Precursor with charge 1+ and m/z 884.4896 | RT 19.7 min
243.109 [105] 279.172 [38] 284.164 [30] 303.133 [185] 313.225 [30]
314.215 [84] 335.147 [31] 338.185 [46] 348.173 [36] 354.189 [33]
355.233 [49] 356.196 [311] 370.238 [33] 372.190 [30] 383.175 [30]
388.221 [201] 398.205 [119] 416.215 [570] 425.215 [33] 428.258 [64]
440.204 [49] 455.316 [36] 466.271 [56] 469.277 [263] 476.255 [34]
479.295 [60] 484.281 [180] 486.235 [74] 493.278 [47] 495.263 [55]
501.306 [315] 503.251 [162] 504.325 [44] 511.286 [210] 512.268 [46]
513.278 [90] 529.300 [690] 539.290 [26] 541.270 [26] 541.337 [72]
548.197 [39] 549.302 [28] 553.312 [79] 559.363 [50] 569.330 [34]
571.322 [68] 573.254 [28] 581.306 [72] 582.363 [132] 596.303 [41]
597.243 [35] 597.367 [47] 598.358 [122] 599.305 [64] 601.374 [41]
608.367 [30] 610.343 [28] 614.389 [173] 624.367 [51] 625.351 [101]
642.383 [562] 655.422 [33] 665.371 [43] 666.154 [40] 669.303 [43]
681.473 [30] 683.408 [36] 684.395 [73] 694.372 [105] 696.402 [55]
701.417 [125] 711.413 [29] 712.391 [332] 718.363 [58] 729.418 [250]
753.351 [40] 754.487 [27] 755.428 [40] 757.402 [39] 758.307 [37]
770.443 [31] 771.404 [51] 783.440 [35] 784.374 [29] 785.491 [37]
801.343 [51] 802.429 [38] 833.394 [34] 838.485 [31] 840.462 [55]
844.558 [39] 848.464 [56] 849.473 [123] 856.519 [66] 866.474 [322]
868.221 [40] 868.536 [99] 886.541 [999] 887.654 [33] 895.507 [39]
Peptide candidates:
1. TSNLLLSH (99%)
Modified residues: none | Calculated mass: 883.4763 Da | Mass error: +6.8 ppm | Matched intensity: 53% | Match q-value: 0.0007 | Observed mass: 883.482 Da | Order not shown by the fragments: none
Marked peaks: y2 243.11; b3 303.13; y3-H2O 338.19; y3 356.20; a4 388.22; b4-H2O 398.21; b4 416.22; int SNLL 428.26; y4 469.28; a5 501.31; b5-H2O 511.29; b5-NH3 512.27; b5 529.30; y5 582.36; a6 614.39; b6-H2O 624.37; b6-NH3 625.35; b6 642.38; y6 696.40; a7 701.42; b7-H2O 711.41; b7-NH3 712.39; b7 729.42; y7 783.44; prec-H2O 866.47

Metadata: Sample organism: Homo sapiens. Conditions of this sample: material: pancreatic islets; clinical group: non-diabetic donor; treatment: none (untreated); extract: HLA class I-bound peptides (W6/32 immunoprecipitation). The peptides were analyzed without enzymatic digestion. Recorded on timsTOF SCP.